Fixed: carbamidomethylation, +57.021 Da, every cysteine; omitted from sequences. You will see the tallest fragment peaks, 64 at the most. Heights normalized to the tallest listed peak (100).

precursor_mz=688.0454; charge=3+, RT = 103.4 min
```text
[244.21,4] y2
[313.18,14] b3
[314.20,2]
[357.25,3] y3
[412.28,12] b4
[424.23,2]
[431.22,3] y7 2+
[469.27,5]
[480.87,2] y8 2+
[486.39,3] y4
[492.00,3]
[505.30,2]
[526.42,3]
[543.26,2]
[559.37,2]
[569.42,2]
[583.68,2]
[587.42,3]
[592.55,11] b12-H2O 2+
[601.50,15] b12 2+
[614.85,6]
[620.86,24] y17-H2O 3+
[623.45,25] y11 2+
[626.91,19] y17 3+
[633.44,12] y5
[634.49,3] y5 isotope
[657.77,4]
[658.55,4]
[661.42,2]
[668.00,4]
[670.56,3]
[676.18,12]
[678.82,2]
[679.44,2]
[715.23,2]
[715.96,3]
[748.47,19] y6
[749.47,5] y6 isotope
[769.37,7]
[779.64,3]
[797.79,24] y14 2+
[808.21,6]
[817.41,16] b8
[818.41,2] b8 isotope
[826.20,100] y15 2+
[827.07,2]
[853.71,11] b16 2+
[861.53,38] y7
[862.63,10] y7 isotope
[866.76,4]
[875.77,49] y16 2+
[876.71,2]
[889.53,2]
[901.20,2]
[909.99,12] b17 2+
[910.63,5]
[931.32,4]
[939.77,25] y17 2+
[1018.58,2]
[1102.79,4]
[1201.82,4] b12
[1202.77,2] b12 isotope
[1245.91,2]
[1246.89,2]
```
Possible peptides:
1. AIQVGGYKPSTVIDFEIPK (confidence 0.99)
Modifications: none
Error: -0.1 ppm
Bonds covered: 12 of 18
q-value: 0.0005
Residues the ladder does not order: A1-I2, G6-K8, P9-T11, P18-K19

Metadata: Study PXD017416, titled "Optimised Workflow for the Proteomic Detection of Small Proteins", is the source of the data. Species: Bacillus subtilis subsp. subtilis str. 168. Experimental condition: strain: 168 trp+; material: cells; extract: trypsin digest; method: LTQ Orbitrap Elite, CID. The sample was digested using trypsin. The experiment used CID for fragmentation. Fragment m/z values are accurate only to about 0.5.